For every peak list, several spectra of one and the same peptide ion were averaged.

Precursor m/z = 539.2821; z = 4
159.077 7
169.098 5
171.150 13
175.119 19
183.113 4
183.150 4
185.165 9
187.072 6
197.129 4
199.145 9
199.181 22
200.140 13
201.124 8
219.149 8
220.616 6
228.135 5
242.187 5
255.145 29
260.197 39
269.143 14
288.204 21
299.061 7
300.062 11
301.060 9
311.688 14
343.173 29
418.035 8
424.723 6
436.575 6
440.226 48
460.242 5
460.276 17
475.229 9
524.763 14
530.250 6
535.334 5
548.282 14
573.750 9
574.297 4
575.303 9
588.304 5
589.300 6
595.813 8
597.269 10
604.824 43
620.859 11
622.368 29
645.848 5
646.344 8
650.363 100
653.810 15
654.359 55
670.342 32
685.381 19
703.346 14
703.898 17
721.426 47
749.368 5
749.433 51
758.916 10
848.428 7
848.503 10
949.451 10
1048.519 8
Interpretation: DARPPLVVISRS(ph)HADAELK
ID confidence: favoured
Competing matches: DARPPLVVIS(ph)RSHADAELK - outside chance
The doubt is over which residue is modified.
Source protein: 3'(2'),5'-bisphosphate nucleotidase CysQ (cysQ, P22255)
Protein positions: 146-164
Organism: Escherichia coli
Peak assignments (top candidate): 650.36 is b6 | 654.36 is y12-98^2+ | 749.43 is b7 | 440.23 is b4 | 604.82 is y11-98^2+ | 260.20 is y2 | 622.37 is a6 | 343.17 is b3 | 703.90 is y13-98^2+ | 460.28 is y4 | 653.81 is y11^2+ | 269.14 is b5^2+ | 548.28 is y10-98^2+ | 703.35 is y12^2+ | 171.15 is int. VV-28 | 848.50 is b8 | 597.27 is y10^2+ | 199.15 is int. VV | 575.30 is y5 | 201.12 is int. IS | 646.34 is y6 | 159.08 is a2 | 187.07 is b2 | 220.62 is b4^2+ | 589.30 is b16^3+ | 242.19 is y2-18 | 183.11 is int. IS-18

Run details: Taxonomy: Escherichia coli. Fragmented using HCD.